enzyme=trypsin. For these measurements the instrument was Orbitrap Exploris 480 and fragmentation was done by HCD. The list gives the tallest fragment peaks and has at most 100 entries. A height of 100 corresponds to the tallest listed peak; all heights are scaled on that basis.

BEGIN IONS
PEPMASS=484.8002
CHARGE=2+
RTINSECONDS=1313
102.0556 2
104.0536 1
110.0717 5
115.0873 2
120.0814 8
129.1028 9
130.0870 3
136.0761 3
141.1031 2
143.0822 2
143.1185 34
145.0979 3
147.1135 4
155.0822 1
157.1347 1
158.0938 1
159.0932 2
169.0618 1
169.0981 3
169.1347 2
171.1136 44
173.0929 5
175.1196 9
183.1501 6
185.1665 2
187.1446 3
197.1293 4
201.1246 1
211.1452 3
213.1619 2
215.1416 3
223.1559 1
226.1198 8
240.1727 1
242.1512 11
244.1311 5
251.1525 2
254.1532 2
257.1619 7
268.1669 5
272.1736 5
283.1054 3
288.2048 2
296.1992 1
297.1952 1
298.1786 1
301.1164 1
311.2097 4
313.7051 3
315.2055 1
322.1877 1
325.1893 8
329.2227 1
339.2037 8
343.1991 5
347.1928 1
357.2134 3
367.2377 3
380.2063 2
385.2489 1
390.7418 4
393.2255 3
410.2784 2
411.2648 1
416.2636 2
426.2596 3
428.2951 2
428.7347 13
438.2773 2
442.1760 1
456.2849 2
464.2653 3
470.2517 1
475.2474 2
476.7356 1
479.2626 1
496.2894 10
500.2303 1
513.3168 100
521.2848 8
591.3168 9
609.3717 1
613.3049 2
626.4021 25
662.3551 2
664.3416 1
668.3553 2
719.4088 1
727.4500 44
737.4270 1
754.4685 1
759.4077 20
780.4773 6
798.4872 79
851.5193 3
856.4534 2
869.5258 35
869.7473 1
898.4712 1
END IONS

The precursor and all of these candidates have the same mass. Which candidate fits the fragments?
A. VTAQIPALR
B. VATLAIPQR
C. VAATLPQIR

The answer is C.

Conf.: secure
Assigned peaks: 115.0873: int. AA-CO | 143.0822: int. AA | 143.1185: a2 | 145.0979: int. AT-CO | 155.0822: int. AT-H2O | 158.0938: y1-NH3 | 171.1136: b2 | 173.0929: int. AT | 175.1196: y1 | 183.1501: int. LP-CO | 187.1446: int. TL-CO | 197.1293: int. TL-H2O | 211.1452: int. LP | 215.1416: int. TL | 226.1198: int. PQ | 242.1512: b3 | 244.1311: int. AAT | 257.1619: y4²⁺ | 288.2048: y2 | 313.7051: y5²⁺ | 315.2055: a4 | 325.1893: b4-H2O | 339.2037: int. LPQ | 343.1991: b4 | 357.2134: int. AATL | 390.7418: y7-H2O²⁺ | 416.2636: y3 | 426.2596: y8-H2O²⁺ | 438.2773: b5-H2O | 456.2849: b5 | 496.2894: y4-NH3 | 513.3168: y4 | 609.3717: y5-NH3 | 626.4021: y5 | 727.4500: y6 | 780.4773: y7-H2O | 798.4872: y7 | 851.5193: y8-H2O | 869.5258: y8